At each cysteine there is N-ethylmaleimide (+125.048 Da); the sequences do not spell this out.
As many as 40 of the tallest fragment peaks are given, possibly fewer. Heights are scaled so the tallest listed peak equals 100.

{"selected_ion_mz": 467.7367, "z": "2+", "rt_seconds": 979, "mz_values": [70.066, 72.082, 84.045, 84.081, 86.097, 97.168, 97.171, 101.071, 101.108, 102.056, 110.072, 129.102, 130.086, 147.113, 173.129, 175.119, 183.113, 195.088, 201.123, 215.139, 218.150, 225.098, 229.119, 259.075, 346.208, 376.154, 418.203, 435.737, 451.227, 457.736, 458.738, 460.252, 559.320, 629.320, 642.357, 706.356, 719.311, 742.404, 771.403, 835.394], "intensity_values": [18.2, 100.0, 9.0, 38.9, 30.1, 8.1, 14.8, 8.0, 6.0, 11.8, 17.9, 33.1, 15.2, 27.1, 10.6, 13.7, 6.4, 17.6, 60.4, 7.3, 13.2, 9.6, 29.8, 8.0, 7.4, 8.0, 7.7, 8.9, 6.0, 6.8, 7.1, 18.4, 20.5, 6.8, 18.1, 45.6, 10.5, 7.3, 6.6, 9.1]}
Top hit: VEM[+15.9949]VNQAK (secure, 99%)
PTMs: oxidation on M3
Calculated mass: 933.4590 Da
Bonds covered: 7 of 7
From protein: phosphatidylinositol 3-kinase (Pi3K92E, H1ZY88)
Position in protein: 72-79
Ions assigned:
| m/z | ion |
|---|---|
| 72.082 | V immonium |
| 84.045 | E-H2O immonium |
| 84.081 | K-NH3 immonium |
| 101.071 | Q immonium |
| 101.108 | K immonium |
| 102.056 | E immonium |
| 129.102 | y1-H2O |
| 130.086 | y1-NH3 |
| 147.113 | y1 |
| 201.123 | a2 |
| 218.150 | y2 |
| 229.119 | b2 |
| 346.208 | y3 |
| 376.154 | b3 |
| 418.203 | y7^2+ |
| 435.737 | precursor-CH4SO^2+ |
| 460.252 | y4 |
| 559.320 | y5 |
| 642.357 | y6-CH4SO |
| 706.356 | y6 |
| 771.403 | y7-CH4SO |
| 835.394 | y7 |

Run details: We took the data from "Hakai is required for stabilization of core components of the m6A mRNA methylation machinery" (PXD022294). The sample derives from Drosophila melanogaster. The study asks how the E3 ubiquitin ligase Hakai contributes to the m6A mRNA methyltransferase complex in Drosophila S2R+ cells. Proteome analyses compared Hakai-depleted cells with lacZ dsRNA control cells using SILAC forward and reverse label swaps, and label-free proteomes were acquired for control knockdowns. Recorded for this sample: strain: S2R+; material: cells; genotype: control knockdown (lacZ dsRNA). Proteolytic enzyme: trypsin. These are HCD spectra acquired on Q Exactive Plus.